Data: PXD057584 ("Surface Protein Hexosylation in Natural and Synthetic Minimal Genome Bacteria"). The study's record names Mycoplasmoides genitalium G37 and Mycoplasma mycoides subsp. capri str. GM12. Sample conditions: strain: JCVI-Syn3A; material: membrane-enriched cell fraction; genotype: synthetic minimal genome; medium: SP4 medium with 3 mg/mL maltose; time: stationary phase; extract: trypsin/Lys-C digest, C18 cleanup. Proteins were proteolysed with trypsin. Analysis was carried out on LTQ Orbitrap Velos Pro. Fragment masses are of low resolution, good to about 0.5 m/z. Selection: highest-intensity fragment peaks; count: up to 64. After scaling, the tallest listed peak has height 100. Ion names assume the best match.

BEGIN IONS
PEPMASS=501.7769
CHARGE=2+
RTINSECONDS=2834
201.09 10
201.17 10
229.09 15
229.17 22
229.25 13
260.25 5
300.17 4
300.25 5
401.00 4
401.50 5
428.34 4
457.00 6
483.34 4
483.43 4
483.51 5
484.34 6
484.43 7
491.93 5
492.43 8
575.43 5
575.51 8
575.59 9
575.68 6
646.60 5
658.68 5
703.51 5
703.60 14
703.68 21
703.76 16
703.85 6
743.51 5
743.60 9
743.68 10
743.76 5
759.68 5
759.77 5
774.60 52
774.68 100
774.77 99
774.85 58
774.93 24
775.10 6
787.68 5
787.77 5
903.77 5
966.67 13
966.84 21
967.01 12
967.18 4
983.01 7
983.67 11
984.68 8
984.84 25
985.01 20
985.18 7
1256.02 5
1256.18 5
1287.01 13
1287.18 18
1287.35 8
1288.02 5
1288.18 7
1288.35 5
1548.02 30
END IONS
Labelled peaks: 260.25 [y2], 575.59 [y5], 646.60 [y6], 703.68 [y7], 774.68 [y8], 903.77 [y9], 229.17 [b2], 300.25 [b3], 428.34 [b5], 743.68 [b8], 201.17 [a2]
Best match: VEAGASIDLK (confidence 0.90)
Mods: none
Molecular formula: C43H75N11O16
Calculated mass: 1001.5393 Da
Precursor mass error: -0.1 ppm
Bond coverage: 6 of 9
Protein: Large ribosomal subunit protein bL12 (rplL, Q6MRX7)
Neutral mass: 1001.539 Da
Termini: one end was not made by the enzyme
Order not fixed by the main ion series: S6-D8, L9-K10